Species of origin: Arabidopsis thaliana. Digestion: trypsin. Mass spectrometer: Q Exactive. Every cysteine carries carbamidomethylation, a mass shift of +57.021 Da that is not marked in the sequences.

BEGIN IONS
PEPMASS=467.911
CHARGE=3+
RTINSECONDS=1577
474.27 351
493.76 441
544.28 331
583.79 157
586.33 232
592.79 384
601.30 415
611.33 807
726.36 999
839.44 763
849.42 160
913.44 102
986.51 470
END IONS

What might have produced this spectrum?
{"SINTFIDHGIER": "99%"}

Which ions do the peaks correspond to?
y4 = 474.27, y5 = 611.33, y6 = 726.36, y7 = 839.44, y8 = 986.51, y8(2+) = 493.76, y9(2+) = 544.28, y10(2+) = 601.30, y10-NH3(2+) = 592.79

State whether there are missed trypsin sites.
No missed cleavages.

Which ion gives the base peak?
You are looking at y6 at m/z 726.36, which corresponds to the last 6 residues (DHGIER), charge 1+.

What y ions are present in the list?
y4, y5, y6, y7, y8, y9 and y10.

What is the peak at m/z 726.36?
Identity of m/z 726.36: y6 - the last 6 residues (DHGIER), charge 1+.